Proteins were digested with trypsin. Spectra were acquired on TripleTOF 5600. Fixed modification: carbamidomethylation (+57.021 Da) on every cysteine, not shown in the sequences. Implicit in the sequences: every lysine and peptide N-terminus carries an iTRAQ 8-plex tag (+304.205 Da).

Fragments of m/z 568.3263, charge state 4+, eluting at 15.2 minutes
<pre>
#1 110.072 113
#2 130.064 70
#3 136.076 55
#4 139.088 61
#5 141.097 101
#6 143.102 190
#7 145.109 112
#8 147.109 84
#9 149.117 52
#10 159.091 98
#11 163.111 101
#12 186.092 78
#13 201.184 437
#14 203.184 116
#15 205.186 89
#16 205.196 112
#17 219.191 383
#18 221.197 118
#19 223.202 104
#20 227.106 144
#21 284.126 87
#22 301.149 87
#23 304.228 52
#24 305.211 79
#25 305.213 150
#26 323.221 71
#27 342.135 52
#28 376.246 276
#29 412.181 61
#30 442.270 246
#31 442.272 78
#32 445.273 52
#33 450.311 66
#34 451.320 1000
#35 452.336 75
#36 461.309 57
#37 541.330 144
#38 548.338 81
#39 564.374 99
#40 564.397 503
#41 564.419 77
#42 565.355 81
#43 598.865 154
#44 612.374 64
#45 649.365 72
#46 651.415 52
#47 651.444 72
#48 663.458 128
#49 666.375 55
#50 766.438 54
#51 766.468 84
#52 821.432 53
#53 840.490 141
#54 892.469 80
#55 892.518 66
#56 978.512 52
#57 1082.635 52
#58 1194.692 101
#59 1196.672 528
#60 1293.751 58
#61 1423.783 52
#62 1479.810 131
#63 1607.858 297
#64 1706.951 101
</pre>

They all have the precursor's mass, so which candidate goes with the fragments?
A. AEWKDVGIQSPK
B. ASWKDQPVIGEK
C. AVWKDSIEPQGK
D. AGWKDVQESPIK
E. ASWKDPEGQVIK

Answer: E
b and y ions that find a matching peak: 2 for A, 6 for B, 2 for C, 4 for D and 12 for E.

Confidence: 0.99
Identified fragments: 159.09 [imm(W)]; 227.11 [internal PE]; 284.13 [internal PEG]; 305.21 [tag ion]; 342.14 [internal DPE]; 376.25 [b1]; 412.18 [internal PEGQ]; 445.27 [b2-H2O]; 451.32 [y1]; 541.33 [b4^2+]; 548.34 [internal KD]; 564.40 [y2]; 598.87 [b5^2+]; 649.37 [b3]; 663.46 [y3]; 1196.67 [b5]; 1293.75 [b6]; 1479.81 [b8]; 1607.86 [b9]; 1706.95 [b10]